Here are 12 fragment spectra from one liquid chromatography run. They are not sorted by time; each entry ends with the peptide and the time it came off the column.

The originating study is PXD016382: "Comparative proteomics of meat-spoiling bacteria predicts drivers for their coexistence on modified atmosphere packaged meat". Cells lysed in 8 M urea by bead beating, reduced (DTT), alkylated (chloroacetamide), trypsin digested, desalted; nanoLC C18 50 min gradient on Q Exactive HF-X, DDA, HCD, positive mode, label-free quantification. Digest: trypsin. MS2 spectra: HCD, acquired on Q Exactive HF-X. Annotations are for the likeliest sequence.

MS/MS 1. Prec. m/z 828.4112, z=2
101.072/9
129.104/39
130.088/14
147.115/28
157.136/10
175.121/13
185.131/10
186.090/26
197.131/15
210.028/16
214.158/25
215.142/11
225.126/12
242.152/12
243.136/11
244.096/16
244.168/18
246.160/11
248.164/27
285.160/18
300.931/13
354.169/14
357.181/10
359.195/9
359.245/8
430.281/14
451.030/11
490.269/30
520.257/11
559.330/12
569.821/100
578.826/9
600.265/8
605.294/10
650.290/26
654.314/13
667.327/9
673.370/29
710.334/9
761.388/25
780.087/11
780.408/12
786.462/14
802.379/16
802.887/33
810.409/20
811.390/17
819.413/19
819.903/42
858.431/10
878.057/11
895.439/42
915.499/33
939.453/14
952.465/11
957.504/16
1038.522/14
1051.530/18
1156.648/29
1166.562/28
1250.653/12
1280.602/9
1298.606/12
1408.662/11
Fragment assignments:
| m/z | ion |
|---|---|
| 147.115 | y1 |
| 248.164 | y2 |
| 490.269 | y4 |
| 605.294 | y5 |
| 761.388 | y7 |
| 520.257 | b4 |
| 667.327 | b5 |
| 780.408 | b6 |
| 895.439 | b7 |
| 952.465 | b8 |
| 1051.530 | b9 |
| 1166.562 | b10 |
| 1280.602 | b11 |
| 1408.662 | b12 |
| 129.104 | y1-H2O |
| 130.088 | y1-NH3 |
| 359.195 | y3-NH3 |
| 819.413 | prec-H2O^2 |
| 819.903 | prec-NH3^2 |
| 101.072 | Q immonium |
Candidate peptides:
* RFSEFLDGVDNQTK (confidence 90%)
tR = 44.6 min

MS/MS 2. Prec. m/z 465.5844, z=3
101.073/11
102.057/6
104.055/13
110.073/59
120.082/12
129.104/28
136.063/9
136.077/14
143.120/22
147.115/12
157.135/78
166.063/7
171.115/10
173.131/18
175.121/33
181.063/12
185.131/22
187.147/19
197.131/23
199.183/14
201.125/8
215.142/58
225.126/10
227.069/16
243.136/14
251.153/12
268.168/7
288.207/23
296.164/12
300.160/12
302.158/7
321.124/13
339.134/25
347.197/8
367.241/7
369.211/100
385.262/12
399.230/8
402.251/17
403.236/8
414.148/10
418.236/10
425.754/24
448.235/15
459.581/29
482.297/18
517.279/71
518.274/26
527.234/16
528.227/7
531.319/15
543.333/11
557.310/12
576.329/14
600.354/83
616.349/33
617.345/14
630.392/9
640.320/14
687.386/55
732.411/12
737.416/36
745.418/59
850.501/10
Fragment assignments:
| m/z | ion |
|---|---|
| 175.121 | y1 |
| 288.207 | y2 |
| 385.262 | y3 |
| 543.333 | y5 |
| 600.354 | y6 |
| 737.416 | y7 |
| 369.211 | y7^2 |
| 850.501 | y8 |
| 425.754 | y8^2 |
| 482.297 | y9^2 |
| 576.329 | y11^2 |
| 227.069 | b2-NH3 |
| 414.148 | b4-H2O |
| 527.234 | b5-H2O |
| 640.320 | b6-H2O |
| 101.073 | a1 |
| 459.581 | prec-H2O^3 |
| 302.158 | internal GMI |
| 104.055 | M immonium |
| 110.073 | H immonium |
Candidate peptides:
* QDGMIIHGGTPLR (confidence 99%)
Probable second peptide in the scan: AIDVIAAEK (2+, m/z 465.28): y1 147.115, b2 185.131, b3 300.160, y3 347.197, b4 399.230, y4 418.236, y5 531.319, y6 630.392, y7 745.418
tR = 39.5 min

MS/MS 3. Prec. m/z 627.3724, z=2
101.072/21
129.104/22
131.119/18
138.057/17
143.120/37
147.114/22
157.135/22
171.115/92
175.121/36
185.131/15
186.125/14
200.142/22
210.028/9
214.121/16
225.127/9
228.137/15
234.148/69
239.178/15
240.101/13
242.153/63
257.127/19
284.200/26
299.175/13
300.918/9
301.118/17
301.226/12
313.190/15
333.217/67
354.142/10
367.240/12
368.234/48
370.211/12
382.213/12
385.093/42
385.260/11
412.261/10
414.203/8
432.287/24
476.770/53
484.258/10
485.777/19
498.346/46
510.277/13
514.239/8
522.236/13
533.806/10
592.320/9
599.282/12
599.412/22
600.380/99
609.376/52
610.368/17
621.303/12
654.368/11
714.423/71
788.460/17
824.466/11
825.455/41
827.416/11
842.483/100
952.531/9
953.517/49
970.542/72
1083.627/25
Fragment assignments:
| m/z | ion |
|---|---|
| 147.114 | y1 |
| 234.148 | y2 |
| 333.217 | y3 |
| 432.287 | y4 |
| 600.380 | y6 |
| 714.423 | y7 |
| 842.483 | y8 |
| 970.542 | y9 |
| 485.777 | y9^2 |
| 1083.627 | y10 |
| 171.115 | b2 |
| 284.200 | b3 |
| 412.261 | b4 |
| 654.368 | b6 |
| 129.104 | y1-H2O |
| 824.466 | y8-H2O |
| 825.455 | y8-NH3 |
| 952.531 | y9-H2O |
| 953.517 | y9-NH3 |
| 476.770 | y9-H2O^2 |
| 533.806 | y10-NH3^2 |
| 143.120 | a2 |
| 157.135 | internal AI-CO |
| 185.131 | internal AI |
| 242.153 | internal IQ |
| 257.127 | internal QQ |
| 313.190 | internal AIQ |
| 367.240 | internal PAVV |
| 370.211 | internal IQQ |
| 382.213 | internal NPAV |
| 484.258 | internal IQQN |
| 101.072 | Q immonium |
Candidate peptides:
* VAIQQNPAVVSK (confidence 99%)
tR = 34.0 min

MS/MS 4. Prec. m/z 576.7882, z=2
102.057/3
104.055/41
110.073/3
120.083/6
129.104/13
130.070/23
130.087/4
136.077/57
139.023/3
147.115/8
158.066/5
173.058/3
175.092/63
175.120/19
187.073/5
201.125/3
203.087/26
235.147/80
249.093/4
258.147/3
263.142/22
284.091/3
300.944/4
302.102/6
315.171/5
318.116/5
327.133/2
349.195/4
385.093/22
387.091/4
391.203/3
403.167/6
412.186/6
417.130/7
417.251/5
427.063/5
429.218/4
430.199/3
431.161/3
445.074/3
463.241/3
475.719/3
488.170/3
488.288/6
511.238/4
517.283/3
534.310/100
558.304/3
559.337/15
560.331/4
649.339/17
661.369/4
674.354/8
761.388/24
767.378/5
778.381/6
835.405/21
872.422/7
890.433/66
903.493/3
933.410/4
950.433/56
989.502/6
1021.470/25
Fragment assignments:
| m/z | ion |
|---|---|
| 175.120 | y1 |
| 417.251 | y3 |
| 488.288 | y4 |
| 674.354 | y6 |
| 761.388 | y7 |
| 890.433 | y8 |
| 989.502 | y9 |
| 263.142 | b2 |
| 872.422 | y8-H2O |
| 235.147 | a2 |
| 102.057 | E immonium |
| 136.077 | Y immonium |
Candidate peptides:
* YVESDAALER (confidence 99%)
tR = 33.1 min

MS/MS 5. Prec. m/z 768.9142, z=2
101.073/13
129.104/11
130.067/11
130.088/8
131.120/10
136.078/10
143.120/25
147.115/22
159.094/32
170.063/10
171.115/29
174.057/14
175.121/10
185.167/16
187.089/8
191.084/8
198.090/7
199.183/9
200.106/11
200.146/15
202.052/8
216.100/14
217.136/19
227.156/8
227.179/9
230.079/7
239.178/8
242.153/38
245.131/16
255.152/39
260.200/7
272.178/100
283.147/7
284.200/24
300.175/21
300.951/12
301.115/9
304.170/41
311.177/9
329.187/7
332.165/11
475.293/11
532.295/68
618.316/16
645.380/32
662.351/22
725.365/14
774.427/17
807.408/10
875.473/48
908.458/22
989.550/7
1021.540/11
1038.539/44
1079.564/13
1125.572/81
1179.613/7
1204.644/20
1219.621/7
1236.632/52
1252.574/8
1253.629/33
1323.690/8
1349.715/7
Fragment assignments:
| m/z | ion |
|---|---|
| 175.121 | y1 |
| 272.178 | y2 |
| 532.295 | y4 |
| 645.380 | y5 |
| 774.427 | y6 |
| 875.473 | y7 |
| 1038.539 | y8 |
| 1125.572 | y9 |
| 1253.629 | y10 |
| 171.115 | b2 |
| 284.200 | b3 |
| 618.316 | y10-H2O^2 |
| 143.120 | a2 |
| 311.177 | internal LQS-H2O |
| 329.187 | internal LQS |
| 101.073 | Q immonium |
| 136.078 | Y immonium |
Candidate peptides:
* GLLQSYTELPYPR (confidence 99%)
tR = 54.3 min

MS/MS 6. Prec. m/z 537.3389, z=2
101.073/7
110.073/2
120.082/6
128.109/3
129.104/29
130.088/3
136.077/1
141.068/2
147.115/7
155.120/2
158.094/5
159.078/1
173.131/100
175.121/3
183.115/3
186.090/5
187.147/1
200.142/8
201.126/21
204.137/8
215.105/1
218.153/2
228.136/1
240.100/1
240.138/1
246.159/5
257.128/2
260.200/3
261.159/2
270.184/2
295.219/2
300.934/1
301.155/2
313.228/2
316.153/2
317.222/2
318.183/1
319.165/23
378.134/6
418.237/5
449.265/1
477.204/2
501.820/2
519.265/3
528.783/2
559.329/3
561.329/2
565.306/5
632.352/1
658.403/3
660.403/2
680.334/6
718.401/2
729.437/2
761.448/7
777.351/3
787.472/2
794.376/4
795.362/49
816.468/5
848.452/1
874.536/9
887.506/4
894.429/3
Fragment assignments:
| m/z | ion |
|---|---|
| 147.115 | y1 |
| 218.153 | y2 |
| 561.329 | y5 |
| 660.403 | y6 |
| 761.448 | y7 |
| 874.536 | y8 |
| 501.820 | y9^2 |
| 200.142 | b2 |
| 313.228 | b3 |
| 129.104 | y1-H2O |
| 130.088 | y1-NH3 |
| 201.126 | y2-NH3 |
| 183.115 | b2-NH3 |
| 295.219 | b3-H2O |
Candidate peptides:
* AKLTVETLAK (confidence 99%)
Probable second peptide in the scan: NAASAVVVDAR (2+, m/z 536.80): y1 175.121, b2 186.090, y2 246.159, b3 257.128, y5 559.329, y7 729.437, y8 816.468, y9 887.506
tR = 36.3 min

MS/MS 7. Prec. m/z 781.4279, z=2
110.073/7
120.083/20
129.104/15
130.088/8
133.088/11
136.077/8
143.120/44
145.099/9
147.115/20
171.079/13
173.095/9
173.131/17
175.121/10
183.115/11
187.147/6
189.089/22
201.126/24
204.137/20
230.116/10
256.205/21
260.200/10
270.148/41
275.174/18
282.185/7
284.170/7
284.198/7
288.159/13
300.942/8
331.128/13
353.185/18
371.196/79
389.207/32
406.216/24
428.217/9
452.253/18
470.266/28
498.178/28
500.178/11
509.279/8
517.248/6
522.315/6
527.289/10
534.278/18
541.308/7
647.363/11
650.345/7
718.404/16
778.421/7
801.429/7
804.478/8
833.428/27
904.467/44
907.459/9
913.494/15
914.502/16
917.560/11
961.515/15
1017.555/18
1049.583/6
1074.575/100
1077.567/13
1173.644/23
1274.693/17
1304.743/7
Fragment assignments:
| m/z | ion |
|---|---|
| 147.115 | y1 |
| 204.137 | y2 |
| 275.174 | y3 |
| 406.216 | y4 |
| 534.278 | y5 |
| 647.363 | y6 |
| 718.404 | y7 |
| 833.428 | y8 |
| 904.467 | y9 |
| 1017.555 | y10 |
| 509.279 | y10^2 |
| 1074.575 | y11 |
| 1173.644 | y12 |
| 1274.693 | y13 |
| 189.089 | b2 |
| 288.159 | b3 |
| 389.207 | b4 |
| 129.104 | y1-H2O |
| 130.088 | y1-NH3 |
| 517.248 | y5-NH3 |
| 171.079 | b2-H2O |
| 270.148 | b3-H2O |
| 371.196 | b4-H2O |
| 470.266 | b5-H2O |
| 527.289 | b6-H2O |
| 173.131 | internal TV-CO |
| 183.115 | internal TV-H2O |
| 201.126 | internal TV |
| 428.217 | internal DALQ |
Candidate peptides:
* STVTVGLADALQMAGK (confidence 99%)
tR = 57.4 min

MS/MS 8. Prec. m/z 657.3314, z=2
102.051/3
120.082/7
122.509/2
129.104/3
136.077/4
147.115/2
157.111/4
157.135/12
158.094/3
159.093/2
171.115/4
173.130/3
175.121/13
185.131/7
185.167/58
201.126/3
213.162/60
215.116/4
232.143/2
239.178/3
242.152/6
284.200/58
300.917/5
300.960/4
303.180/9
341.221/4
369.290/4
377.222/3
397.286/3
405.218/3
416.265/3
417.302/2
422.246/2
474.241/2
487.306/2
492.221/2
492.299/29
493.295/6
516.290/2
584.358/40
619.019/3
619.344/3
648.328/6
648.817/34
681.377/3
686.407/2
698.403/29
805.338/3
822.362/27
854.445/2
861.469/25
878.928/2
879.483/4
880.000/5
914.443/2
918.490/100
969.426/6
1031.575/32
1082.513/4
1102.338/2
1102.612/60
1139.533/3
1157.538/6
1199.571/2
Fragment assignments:
| m/z | ion |
|---|---|
| 175.121 | y1 |
| 232.143 | y2 |
| 492.299 | y4 |
| 914.443 | y8 |
| 1157.538 | y10 |
| 822.362 | b7 |
| 969.426 | b8 |
| 1082.513 | b9 |
| 1139.533 | b10 |
| 157.111 | y1-H2O |
| 158.094 | y1-NH3 |
| 215.116 | y2-NH3 |
| 805.338 | b7-NH3 |
| 648.328 | prec-H2O^2 |
| 648.817 | prec-NH3^2 |
| 120.082 | F immonium |
| 136.077 | Y immonium |
| 159.093 | W immonium |
Candidate peptides:
* RGWSGYDFLGR (confidence 99%)
tR = 49.2 min

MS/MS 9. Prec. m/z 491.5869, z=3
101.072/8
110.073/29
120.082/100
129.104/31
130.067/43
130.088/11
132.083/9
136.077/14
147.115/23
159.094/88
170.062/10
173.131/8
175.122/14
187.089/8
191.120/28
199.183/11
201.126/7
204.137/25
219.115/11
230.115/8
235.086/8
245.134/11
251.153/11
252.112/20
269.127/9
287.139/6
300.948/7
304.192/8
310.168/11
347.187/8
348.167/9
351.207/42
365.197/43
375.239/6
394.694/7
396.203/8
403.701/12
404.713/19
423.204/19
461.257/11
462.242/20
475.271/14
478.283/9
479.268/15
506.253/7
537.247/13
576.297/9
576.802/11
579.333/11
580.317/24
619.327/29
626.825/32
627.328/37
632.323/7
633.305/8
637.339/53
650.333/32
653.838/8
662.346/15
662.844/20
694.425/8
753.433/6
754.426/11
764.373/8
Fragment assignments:
| m/z | ion |
|---|---|
| 147.115 | y1 |
| 204.137 | y2 |
| 351.207 | y3 |
| 479.268 | y4 |
| 580.317 | y5 |
| 637.339 | y6 |
| 365.197 | b3 |
| 478.283 | b4 |
| 650.333 | b6 |
| 129.104 | y1-H2O |
| 130.088 | y1-NH3 |
| 462.242 | y4-NH3 |
| 619.327 | y6-H2O |
| 310.168 | y6-H2O^2 |
| 403.701 | y7-NH3^2 |
| 347.187 | b3-H2O |
| 348.167 | b3-NH3 |
| 461.257 | b4-NH3 |
| 632.323 | b6-H2O |
| 633.305 | b6-NH3 |
| 230.115 | internal TQ |
| 251.153 | internal HL |
| 252.112 | internal NH |
| 269.127 | internal GTQ-H2O |
| 287.139 | internal GTQ |
| 423.204 | internal HLGD |
| 101.072 | Q immonium |
| 110.073 | H immonium |
| 120.082 | F immonium |
| 159.094 | W immonium |
Candidate peptides:
* INHLGDWGTQFGK (confidence 99%)
tR = 44.4 min

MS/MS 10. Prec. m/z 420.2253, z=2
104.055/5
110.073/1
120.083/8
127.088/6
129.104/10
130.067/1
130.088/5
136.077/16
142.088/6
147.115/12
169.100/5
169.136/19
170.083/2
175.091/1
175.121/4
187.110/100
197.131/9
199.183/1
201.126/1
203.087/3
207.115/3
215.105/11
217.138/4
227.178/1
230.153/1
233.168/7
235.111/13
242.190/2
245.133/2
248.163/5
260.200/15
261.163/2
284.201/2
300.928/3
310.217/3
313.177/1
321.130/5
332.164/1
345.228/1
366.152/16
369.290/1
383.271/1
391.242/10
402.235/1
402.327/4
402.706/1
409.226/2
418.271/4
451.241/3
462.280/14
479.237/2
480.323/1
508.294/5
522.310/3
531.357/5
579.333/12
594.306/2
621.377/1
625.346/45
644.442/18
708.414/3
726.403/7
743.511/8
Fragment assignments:
| m/z | ion |
|---|---|
| 147.115 | y1 |
| 260.200 | y2 |
| 391.242 | y3 |
| 462.280 | y4 |
| 625.346 | y5 |
| 313.177 | y5^2 |
| 215.105 | b2 |
| 129.104 | y1-H2O |
| 130.088 | y1-NH3 |
| 242.190 | y2-H2O |
| 187.110 | a2 |
| 175.091 | internal AM-CO |
| 203.087 | internal AM |
| 207.115 | internal YA-CO |
| 217.138 | internal ML-CO |
| 235.111 | internal YA |
| 245.133 | internal ML |
| 366.152 | internal YAM |
| 479.237 | internal YAML |
| 104.055 | M immonium |
| 136.077 | Y immonium |
Candidate peptides:
* DVYAMLK (confidence 99%)
tR = 46.4 min

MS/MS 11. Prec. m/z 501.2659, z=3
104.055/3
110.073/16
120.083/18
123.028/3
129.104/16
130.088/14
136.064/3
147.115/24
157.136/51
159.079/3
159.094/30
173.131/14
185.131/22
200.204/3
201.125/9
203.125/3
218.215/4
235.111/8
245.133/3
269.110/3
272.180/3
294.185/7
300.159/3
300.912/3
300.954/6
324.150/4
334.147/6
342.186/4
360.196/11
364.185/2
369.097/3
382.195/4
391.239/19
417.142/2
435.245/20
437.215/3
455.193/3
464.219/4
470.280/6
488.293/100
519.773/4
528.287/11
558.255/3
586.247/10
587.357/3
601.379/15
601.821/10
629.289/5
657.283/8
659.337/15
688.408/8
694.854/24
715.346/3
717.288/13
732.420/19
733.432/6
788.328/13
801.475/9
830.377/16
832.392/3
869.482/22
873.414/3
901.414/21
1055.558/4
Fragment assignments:
| m/z | ion |
|---|---|
| 147.115 | y1 |
| 294.185 | y2 |
| 391.239 | y3 |
| 488.293 | y4 |
| 601.379 | y5 |
| 732.420 | y6 |
| 869.482 | y7 |
| 435.245 | y7^2 |
| 1055.558 | y8 |
| 528.287 | y8^2 |
| 601.821 | y9^2 |
| 659.337 | y10^2 |
| 694.854 | y11^2 |
| 185.131 | b2 |
| 300.159 | b3 |
| 901.414 | b7 |
| 129.104 | y1-H2O |
| 130.088 | y1-NH3 |
| 470.280 | y4-H2O |
| 519.773 | y8-NH3^2 |
| 157.136 | a2 |
| 873.414 | a7 |
| 245.133 | internal PF |
| 269.110 | internal HM |
| 324.150 | internal WH |
| 334.147 | internal ADF |
| 342.186 | internal MLP |
| 382.195 | internal HML |
| 455.193 | internal WHM |
| 586.247 | internal DFWH |
| 104.055 | M immonium |
| 110.073 | H immonium |
| 120.083 | F immonium |
| 159.094 | W immonium |
Candidate peptides:
* LADFWHMLPPFK (confidence 99%)
tR = 62.3 min

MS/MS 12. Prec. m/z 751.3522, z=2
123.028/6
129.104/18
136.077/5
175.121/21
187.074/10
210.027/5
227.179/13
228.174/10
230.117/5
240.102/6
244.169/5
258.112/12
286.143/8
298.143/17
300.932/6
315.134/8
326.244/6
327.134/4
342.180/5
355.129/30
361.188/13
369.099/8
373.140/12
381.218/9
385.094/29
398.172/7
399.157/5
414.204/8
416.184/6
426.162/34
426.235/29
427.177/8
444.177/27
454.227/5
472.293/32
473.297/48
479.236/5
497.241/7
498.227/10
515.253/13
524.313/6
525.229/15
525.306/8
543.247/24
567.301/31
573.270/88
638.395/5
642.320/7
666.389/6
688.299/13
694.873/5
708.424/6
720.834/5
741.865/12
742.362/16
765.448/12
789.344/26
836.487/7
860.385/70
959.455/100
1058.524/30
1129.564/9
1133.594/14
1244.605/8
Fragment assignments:
| m/z | ion |
|---|---|
| 175.121 | y1 |
| 361.188 | y3 |
| 573.270 | y5 |
| 688.299 | y6 |
| 789.344 | y7 |
| 860.385 | y8 |
| 959.455 | y9 |
| 1058.524 | y10 |
| 1129.564 | y11 |
| 187.074 | b2 |
| 258.112 | b3 |
| 373.140 | b4 |
| 444.177 | b5 |
| 543.247 | b6 |
| 642.320 | b7 |
| 240.102 | b3-H2O |
| 355.129 | b4-H2O |
| 230.117 | a3 |
| 416.184 | a5 |
| 515.253 | a6 |
| 286.143 | internal DAV |
| 315.134 | internal GADA |
| 399.157 | internal DPDA |
Candidate peptides:
* EGADAVVATDPDADR (confidence 99%)
tR = 34.3 min